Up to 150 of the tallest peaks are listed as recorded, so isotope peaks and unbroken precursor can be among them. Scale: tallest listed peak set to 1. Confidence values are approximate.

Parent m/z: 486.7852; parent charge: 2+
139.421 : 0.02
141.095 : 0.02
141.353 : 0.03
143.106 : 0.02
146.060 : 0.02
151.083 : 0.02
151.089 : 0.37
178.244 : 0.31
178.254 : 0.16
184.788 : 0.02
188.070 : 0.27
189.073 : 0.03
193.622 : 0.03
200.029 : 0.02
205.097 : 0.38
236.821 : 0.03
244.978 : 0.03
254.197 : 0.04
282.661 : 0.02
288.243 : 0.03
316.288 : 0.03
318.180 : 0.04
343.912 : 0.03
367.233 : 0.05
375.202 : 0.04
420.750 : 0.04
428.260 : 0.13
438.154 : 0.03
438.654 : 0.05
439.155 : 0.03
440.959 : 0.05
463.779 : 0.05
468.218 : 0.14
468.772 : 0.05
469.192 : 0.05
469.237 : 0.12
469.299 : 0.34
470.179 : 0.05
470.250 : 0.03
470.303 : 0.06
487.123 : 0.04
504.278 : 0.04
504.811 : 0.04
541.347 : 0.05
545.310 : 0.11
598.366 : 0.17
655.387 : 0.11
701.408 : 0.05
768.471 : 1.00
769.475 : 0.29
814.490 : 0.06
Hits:
1. GTLRLGGLW [0.99]
Precursor mass error: +0.6 ppm; Matched intensity: 46%; Backbone bonds with an ion: 7 of 8; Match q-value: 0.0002; From protein: Antigen peptide transporter 2 (TAP2, Q03519); Location: 42-50
Assigned peaks:
205.097: y1
318.180: y2
375.202: y3
428.260: b4
541.347: b5
545.310: y5
598.366: b6
655.387: b7
701.408: y6
768.471: b8
769.475: b8 isotope
814.490: y7

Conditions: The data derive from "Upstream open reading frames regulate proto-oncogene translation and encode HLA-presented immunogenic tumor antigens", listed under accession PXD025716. organism=Homo sapiens. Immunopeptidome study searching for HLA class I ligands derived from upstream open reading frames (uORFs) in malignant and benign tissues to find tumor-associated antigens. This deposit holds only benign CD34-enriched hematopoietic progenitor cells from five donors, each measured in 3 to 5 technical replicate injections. Recorded for this sample: material: CD34-enriched hematopoietic progenitor cells from mobilized blood; clinical group: benign (no hematological malignancy); extract: HLA class I peptides (W6/32 immunoaffinity); method: nano-LC-MS/MS, Orbitrap Fusion Lumos, CID, positive. No protease digestion was performed before the peptides were measured. Fragmentation used: CID.